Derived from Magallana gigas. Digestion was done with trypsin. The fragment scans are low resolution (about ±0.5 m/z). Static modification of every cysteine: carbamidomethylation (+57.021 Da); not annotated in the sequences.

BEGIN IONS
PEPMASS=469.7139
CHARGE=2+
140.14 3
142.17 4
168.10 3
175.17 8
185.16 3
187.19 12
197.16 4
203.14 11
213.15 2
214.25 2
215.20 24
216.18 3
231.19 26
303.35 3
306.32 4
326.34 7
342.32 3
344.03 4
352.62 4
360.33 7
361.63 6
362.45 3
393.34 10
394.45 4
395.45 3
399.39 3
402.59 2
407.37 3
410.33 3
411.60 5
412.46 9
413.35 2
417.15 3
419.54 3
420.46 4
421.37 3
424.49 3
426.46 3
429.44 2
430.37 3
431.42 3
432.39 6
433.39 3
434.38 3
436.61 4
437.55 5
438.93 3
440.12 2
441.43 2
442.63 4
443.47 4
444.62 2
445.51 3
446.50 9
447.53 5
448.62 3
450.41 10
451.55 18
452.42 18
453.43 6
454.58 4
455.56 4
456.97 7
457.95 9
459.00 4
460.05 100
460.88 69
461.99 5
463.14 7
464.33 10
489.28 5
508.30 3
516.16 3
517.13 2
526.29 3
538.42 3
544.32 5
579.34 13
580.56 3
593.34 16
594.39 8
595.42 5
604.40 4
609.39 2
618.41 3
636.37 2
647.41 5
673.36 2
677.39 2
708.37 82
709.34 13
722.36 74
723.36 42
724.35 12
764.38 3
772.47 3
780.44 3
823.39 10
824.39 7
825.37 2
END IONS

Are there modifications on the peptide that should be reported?
No, nothing to report.

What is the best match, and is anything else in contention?
* TEEEFQR: high

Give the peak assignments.
  175.17 y1
  203.14 a2
  213.15 b2-H2O
  231.19 b2
  450.41 y3
  489.28 b4
  579.34 y4
  636.37 b5
  708.37 y5
  709.34 y5 isotope
  764.38 b6

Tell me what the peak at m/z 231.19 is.
The annotation at m/z 231.19 is b2, which stands for the first 2 residues (TE), charge 1+.

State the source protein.
Jumonji-C domain-containing protein (CGI_10007198, K1P8C8), residues 1183 to 1189; number of other genes with the same peptide: 3.

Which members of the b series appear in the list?
b2, b4, b5 and b6.